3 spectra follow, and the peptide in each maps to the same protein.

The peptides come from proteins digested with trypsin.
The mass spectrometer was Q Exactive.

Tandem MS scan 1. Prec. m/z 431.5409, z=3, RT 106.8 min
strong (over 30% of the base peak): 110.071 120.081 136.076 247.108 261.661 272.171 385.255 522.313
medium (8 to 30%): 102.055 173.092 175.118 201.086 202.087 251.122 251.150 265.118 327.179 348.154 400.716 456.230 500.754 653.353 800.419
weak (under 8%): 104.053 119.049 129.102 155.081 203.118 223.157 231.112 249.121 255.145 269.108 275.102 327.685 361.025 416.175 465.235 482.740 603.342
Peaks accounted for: y(1) (175.118) | y(2) (272.171) | y(3) (385.255) | y(4) (522.313) | y(4)++ (261.661) | y(5) (653.353) | y(5)++ (327.179) | y(6) (800.419) | y(6)++ (400.716) | y(7)++ (465.235) | y(8)++ (500.754) | y(2)-NH3 (255.145) | y(7)-H2O++ (456.230) | b(2)-H2O (275.102) | a(1) (102.055) | a(2) (265.118) | int. AE-CO (173.092) | int. AE (201.086) | int. HL (251.150) | int. MH (269.108) | int. AEF (348.154) | int. FMH (416.175) | imm(M) (104.053) | imm(H) (110.071) | imm(F) (120.081) | imm(Y) (136.076)
Rank 1: EYAEFMHLPR, probability 99%

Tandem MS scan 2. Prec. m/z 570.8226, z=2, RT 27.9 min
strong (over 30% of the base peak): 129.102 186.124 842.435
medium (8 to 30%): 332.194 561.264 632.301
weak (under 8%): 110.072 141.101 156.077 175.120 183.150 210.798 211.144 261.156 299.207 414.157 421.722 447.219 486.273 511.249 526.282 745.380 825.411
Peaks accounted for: y(3) (261.156) | y(4) (332.194) | y(5) (447.219) | y(6) (561.264) | y(7) (632.301) | y(8) (745.380) | y(9) (842.435) | y(9)++ (421.722) | b(3) (299.207) | y(1)-H2O (129.102) | y(2)-H2O (186.124) | y(9)-NH3 (825.411) | int. PI-CO (183.150) | int. PI (211.144) | int. PIAND (511.249)
Rank 1: LGKPIANDAGGK, probability 99%

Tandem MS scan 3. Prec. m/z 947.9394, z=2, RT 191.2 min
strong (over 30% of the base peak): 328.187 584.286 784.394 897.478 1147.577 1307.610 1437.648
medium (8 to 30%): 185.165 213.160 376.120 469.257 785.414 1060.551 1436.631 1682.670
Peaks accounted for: y(3) (469.257) | y(4) (584.286) | y(6) (784.394) | y(7) (897.478) | y(8) (1060.551) | y(9) (1147.577) | y(10) (1307.610) | y(11) (1436.631) | b(2) (213.160) | b(3) (328.187) | a(2) (185.165) | int. DME (376.120)
Rank 1: LVDMEC(cam)SYLTVDFFR, probability 99%

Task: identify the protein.
Dynamin-related protein (SHCRBa_165_I15_R_180, A0A059Q333, Saccharum hybrid).

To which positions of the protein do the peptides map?
EYAEFMHLPR (84-93), LGKPIANDAGGK (319-330), LVDMECSYLTVDFFR (478-492).

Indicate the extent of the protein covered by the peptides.
37 of the 609 residues, or 6%.